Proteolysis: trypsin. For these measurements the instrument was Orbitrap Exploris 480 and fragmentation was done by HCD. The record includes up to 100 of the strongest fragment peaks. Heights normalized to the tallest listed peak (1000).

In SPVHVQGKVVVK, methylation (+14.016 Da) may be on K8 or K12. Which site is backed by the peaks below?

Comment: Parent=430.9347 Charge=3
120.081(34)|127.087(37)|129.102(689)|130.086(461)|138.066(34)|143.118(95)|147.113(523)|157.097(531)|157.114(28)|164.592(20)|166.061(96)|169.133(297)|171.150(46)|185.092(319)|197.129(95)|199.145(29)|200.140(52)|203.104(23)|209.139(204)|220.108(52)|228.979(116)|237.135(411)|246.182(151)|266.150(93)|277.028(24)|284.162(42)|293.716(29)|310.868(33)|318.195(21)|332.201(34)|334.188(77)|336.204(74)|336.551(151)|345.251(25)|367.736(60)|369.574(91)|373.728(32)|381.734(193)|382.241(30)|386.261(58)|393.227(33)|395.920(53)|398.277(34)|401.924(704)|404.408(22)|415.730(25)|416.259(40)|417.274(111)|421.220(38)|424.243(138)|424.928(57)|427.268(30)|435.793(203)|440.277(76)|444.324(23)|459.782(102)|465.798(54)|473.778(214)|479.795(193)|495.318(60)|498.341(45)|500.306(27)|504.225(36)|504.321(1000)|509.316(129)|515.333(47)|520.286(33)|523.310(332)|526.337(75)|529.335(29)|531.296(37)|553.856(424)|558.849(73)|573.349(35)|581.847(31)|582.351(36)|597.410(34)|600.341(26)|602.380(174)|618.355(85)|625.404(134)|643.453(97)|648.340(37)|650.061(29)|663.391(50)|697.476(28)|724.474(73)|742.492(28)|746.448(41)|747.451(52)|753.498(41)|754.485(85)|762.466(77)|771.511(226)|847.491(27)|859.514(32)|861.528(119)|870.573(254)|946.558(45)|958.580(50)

Fits K8, not K12: y1 at 147.113, b9++ at 473.778 and b10++ at 523.310. K8 is the site: SPVHVQGK[Methyl]VVVK.

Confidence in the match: fairly high, 90%
Ion assignments:
129.102 → y1-H2O
130.086 → y1-NH3
147.113 → y1
157.097 → a2
169.133 → int. PV-CO
171.150 → int. VV-CO
185.092 → b2
197.129 → int. PV
199.145 → int. VV
200.140 → int. GK[Methyl]
209.139 → int. VH-CO
237.135 → int. VH
246.182 → y2
266.150 → b3-H2O
284.162 → b3
293.716 → y5++
334.188 → int. PVH
336.204 → int. VHV
336.551 → y9+++
345.251 → y3
369.574 → y10+++
386.261 → y7++
393.227 → a4
398.277 → int. GK[Methyl]VV
401.924 → y11+++
415.730 → b8-NH3++
421.220 → b4
424.243 → b8++
424.928 → parent-H2O+++
427.268 → int. VQGK[Methyl]
435.793 → y8++
444.324 → y4
473.778 → b9++
504.321 → y9++
520.286 → b5
523.310 → b10++
553.856 → y10++
602.380 → y11++
643.453 → y6
648.340 → b6
754.485 → y7-NH3
771.511 → y7
847.491 → b8
870.573 → y8
946.558 → b9